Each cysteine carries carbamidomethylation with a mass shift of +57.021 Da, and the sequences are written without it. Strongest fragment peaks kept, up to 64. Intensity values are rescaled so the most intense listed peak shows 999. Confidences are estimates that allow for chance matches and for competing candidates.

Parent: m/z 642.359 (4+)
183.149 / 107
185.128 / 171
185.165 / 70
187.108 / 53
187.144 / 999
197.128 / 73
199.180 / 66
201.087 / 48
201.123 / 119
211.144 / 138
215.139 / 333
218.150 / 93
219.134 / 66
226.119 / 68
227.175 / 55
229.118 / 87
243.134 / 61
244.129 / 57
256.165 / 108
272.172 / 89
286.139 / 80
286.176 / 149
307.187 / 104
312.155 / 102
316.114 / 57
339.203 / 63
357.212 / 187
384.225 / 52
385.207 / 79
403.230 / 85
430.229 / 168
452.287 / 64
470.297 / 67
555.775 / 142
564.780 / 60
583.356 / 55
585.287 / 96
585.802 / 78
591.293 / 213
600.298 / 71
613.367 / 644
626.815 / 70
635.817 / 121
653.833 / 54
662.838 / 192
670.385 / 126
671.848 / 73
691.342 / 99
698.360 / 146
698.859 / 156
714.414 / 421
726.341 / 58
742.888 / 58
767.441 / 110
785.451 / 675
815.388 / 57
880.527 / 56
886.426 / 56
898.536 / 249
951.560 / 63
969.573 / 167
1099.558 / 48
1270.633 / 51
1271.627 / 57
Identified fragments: 183.149 int PL-CO; 185.128 int IA; 187.144 a2; 197.128 b2-H2O; 199.180 int LL-CO; 201.087 int EA; 201.123 int LD-CO; 211.144 int PL; 215.139 b2; 227.175 int LL; 229.118 int LD; 243.134 int IE; 244.129 int DK; 256.165 int IAA; 286.176 b3; 307.187 y5²⁺; 339.203 b4-H2O; 357.212 b4; 384.225 y7-H2O²⁺; 385.207 int AAIE; 403.230 y3; 452.287 b5-H2O; 470.297 b5; 585.802 b12²⁺; 613.367 y5; 662.838 b14-H2O²⁺; 671.848 b14²⁺; 698.360 b15-H2O²⁺; 698.859 b15-H2O²⁺ iso1; 714.414 y6; 742.888 b16²⁺; 767.441 y7-H2O; 785.451 y7; 880.527 y8-H2O; 898.536 y8; 951.560 y9-H2O; 969.573 y9; 1099.558 b11
Best match: TIAAIEAGDKEAATAALAIATPLLDR
Assignment confidence: confident
Mods: none | Chemical formula: C112H192N30O38 | From protein: Small ribosomal subunit protein bS20 (rpsT, B6EMY3) | Protein positions: 35-60 | Organism: Aliivibrio salmonicida | Order not shown by the fragments: T1-I2, E6-E11, A13-T14, P22-L23, L24-R26

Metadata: The origin of the sample is Aliivibrio salmonicida LFI1238. The sample: strain: LFI1238; medium: minimal medium with 1% beta-chitin as sole carbon source; time: mid-exponential phase. The enzyme used for digestion was trypsin. The spectra come from Q Exactive, and fragmentation was by HCD.